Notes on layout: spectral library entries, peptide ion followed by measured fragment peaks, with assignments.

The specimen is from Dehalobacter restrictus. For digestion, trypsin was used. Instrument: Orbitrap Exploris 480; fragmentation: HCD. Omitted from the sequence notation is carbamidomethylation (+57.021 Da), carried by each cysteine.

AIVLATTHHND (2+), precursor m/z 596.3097
110.071 43 Imm-H
129.102 11
130.086 7
136.076 6
147.113 10
157.133 95 a2
175.119 18
185.128 100 b2
185.165 30 int IV-CO
213.160 17 int IV
239.176 8
275.126 6 int HH
284.197 56 b3
385.147 41 y3
398.173 8 y7²⁺
402.745 8
411.199 7 int ATTH
431.257 10
454.715 14 y8²⁺
459.767 16
504.250 11 y9²⁺
520.262 8
522.205 22 y4
548.257 8
563.792 7
564.295 8
577.815 7
578.311 7
579.300 11
623.254 13 y5
639.430 9
661.340 9
667.424 11
724.300 29 y6
777.326 10 y7-H2O
778.314 8 y7-NH3
795.338 63 y7
890.412 6 y8-H2O
908.421 50 y8
1007.490 26 y9
Conf.: 0.99

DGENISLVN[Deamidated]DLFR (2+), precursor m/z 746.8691
110.071 12
120.081 29 Imm-F
129.102 28
136.076 30
147.113 13
169.133 14
173.056 12 b2
175.119 22 y1
180.102 10
183.113 14 int IS-H2O
195.149 9
197.129 10
199.072 13
200.140 28 int NI-CO
201.124 14 int IS
215.139 8
223.144 18
228.135 15 int NI
229.119 15 int DL
244.092 12 int EN
298.140 18
302.099 22 b3
416.141 29 b4
435.272 25 y3
484.203 16
529.225 13 b5
550.298 43 y4
661.327 12
665.325 51 y5
764.394 46 y6
857.399 14
877.478 26 y7
959.445 10
964.510 100 y8
1017.589 9
1077.591 12 y9
1098.582 14
1173.584 10
1233.649 11
1266.755 9
Conf.: 0.99

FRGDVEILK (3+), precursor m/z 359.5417
110.071 8
120.081 95 Imm-F
129.102 21 y1-H2O
130.086 21 y1-NH3
147.113 42 y1
155.118 5
173.128 100
199.181 7
201.123 24
204.134 8
212.103 5
215.139 6 int EI-CO
219.149 8
233.165 14
238.617 15 b4²⁺
243.134 6 int EI
260.197 27 y2
265.148 6
274.153 27
287.150 9 b2-NH3
304.177 6 b2
329.157 5 int RGD
341.193 17
373.281 13 y3
381.183 13
404.240 11
411.163 9
428.225 17 int RGDV
468.184 5
471.291 15
476.225 95 b4
484.312 15 y4-H2O
502.323 12 y4
530.233 7
557.267 8
558.230 7
575.293 23 b5
614.289 67
704.335 14 b6
761.357 47
Conf.: 0.99

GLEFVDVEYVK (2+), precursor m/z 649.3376
110.071 15
120.081 45 Imm-F
129.102 30 y1-H2O
130.086 17 y1-NH3
133.086 26
136.076 26 Imm-Y
143.118 100 a2
147.113 35 y1
155.081 26
171.113 53 b2
173.092 89
175.119 12
183.149 11
201.087 70
201.123 10
233.165 10
249.124 9
261.160 13
294.181 21
300.155 17 b3
302.099 11
344.145 13 int DVE
409.245 17 y3
425.222 21
507.208 9 int DVEY
538.287 12 y4
554.263 24
637.356 13 y5
667.349 20
675.264 9
752.382 34 y6
798.389 17
851.451 27 y7
883.500 10
913.415 22
998.519 25 y8
1028.443 27
1082.545 9
1099.479 50
1127.560 11 y9
Conf.: 0.99